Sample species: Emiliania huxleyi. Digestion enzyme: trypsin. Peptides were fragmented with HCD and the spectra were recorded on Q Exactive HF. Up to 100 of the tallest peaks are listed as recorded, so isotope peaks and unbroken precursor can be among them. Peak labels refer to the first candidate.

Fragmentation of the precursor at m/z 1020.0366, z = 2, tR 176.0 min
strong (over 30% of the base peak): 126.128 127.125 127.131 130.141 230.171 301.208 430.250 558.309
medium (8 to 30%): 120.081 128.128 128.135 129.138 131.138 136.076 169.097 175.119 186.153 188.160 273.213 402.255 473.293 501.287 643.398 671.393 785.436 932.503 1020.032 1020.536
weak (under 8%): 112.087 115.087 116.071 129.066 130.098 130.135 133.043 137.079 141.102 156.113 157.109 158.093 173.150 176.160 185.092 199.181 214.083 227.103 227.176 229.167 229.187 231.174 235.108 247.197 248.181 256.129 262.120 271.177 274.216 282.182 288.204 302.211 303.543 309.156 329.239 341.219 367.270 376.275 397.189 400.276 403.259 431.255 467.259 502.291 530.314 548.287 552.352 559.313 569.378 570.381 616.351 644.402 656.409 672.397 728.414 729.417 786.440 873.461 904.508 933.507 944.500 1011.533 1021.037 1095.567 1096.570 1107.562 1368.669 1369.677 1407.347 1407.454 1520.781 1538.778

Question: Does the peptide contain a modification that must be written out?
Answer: Yes, record a TMT 6/10/11-plex tag on the N-terminus and carbamidomethylation on C12.

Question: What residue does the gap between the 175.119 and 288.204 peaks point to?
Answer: The peaks are 113.085 apart, matching leucine or isoleucine (L/I) with residue mass 113.084.

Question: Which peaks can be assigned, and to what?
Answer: 112.087 Imm-R-NH3, 120.081 Imm-F, 126.128 tag reporter, 127.125 tag reporter, 127.131 tag reporter, 128.128 tag reporter, 128.135 tag reporter, 129.066 internal AG, 129.138 tag reporter, 130.135 tag reporter, 130.141 tag reporter, 131.138 tag reporter, 133.043 Imm-C(cam), 136.076 Imm-Y, 137.079 Imm-Y M+1, 141.102 internal PA-CO, 157.109 y1-H2O, 158.093 y1-NH3, 169.097 internal PA, 175.119 y1, 185.092 internal SP, 199.181 internal IL-CO, 227.176 internal IL, 230.171 cleaved tag, 231.174 cleaved tag M+1, 235.108 internal YA, 256.129 internal SPA, 262.120 internal GGF, 271.177 y2-NH3, 273.213 a1, 274.216 a1 M+1, 282.182 internal PAI, 288.204 y2, 301.208 b1, 302.211 b1 M+1, 402.255 a2, 403.259 a2 M+1, 430.250 b2, 431.255 b2 M+1, 473.293 a3, 501.287 b3, 502.291 b3 M+1, 530.314 a4, 552.352 y5-NH3, 558.309 b4, 559.313 b4 M+1, 569.378 y5, 570.381 y5 M+1, 643.398 a5, 644.402 a5 M+1, 656.409 y6, 671.393 b5, 672.397 b5 M+1, 728.414 b6, 729.417 b6 M+1, 785.436 b7, 786.440 b7 M+1, 873.461 y8, 904.508 a8, 932.503 b8, 933.507 b8 M+1, 944.500 y9, 1020.032 precursor++, 1020.536 precursor++ M+1, 1021.037 precursor++ M+2, 1095.567 b9, 1096.570 b9 M+1, 1107.562 y10, 1368.669 y13, 1369.677 y13 M+1, 1520.781 y15-H2O, 1538.778 y15

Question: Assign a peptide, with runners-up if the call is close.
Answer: [TMT6plex]-AEAGIGGFYAGC[Carbamidomethyl]SPAILR [99%]